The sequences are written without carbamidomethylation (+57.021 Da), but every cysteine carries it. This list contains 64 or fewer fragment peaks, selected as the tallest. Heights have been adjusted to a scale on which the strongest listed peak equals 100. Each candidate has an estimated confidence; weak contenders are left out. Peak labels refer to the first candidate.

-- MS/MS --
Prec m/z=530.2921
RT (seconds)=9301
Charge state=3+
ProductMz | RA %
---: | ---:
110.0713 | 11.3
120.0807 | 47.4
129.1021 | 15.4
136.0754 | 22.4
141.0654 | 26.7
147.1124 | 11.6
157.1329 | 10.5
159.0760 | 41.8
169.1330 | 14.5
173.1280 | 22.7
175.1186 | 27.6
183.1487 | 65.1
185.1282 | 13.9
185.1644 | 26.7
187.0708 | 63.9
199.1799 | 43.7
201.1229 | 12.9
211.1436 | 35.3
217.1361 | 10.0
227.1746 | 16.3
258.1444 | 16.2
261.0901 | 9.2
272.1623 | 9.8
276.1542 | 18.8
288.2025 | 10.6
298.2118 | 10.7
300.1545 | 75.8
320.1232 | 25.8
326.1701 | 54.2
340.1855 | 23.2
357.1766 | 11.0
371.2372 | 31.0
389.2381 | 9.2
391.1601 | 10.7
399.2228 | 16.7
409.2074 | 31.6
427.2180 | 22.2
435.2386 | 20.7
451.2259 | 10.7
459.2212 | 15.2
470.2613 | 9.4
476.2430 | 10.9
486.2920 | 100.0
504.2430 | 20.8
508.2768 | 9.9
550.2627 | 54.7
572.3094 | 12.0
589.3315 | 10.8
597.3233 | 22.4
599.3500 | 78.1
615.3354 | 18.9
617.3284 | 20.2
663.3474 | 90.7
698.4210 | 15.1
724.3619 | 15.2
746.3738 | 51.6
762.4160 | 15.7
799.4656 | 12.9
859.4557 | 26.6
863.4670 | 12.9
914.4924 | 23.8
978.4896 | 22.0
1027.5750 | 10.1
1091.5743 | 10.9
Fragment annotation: {"y1 +K": 147.1124, "y2 +E": 276.1542, "y3 +L": 389.2381, "y4 +P": 486.2920, "y5 +E": 615.3354, "y6 +M": 746.3738, "y7 +L": 859.4557, "b2 +LI": 227.1746, "b6": 617.3284, "y1-H2O": 129.1021, "y2-H2O": 258.1444, "y5-H2O": 597.3233, "a2": 199.1799, "a6": 589.3315, "int(ALL)": 298.2118, "int(DAL)": 300.1545, "int(FGD)": 320.1232, "int(EPL)": 340.1855, "int(GDAL)": 357.1766, "int(FGDA)": 391.1601, "imm. F": 120.0807}
Putative peptide: LIFGDALLMEPLEK
Confidence: near certain, 99%
Next best: none found
Mods: none
Formula: C74H121N15O21S
Calculated mass: 1587.8582 Da
Error: -2.4 ppm
Intensity explained: 36%
Residues whose order the peaks leave open: F3-A6

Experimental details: Sample source (organism): Mus musculus. Experimental condition: material: whole brain; genotype: microglia-specific Grb2 knockout (Cx3cr1-Cre Grb2 fl/fl); health: hydrocephalus. Digestion protease: trypsin. The peptide ions were fragmented by HCD; the mass spectrometer was Q Exactive Plus.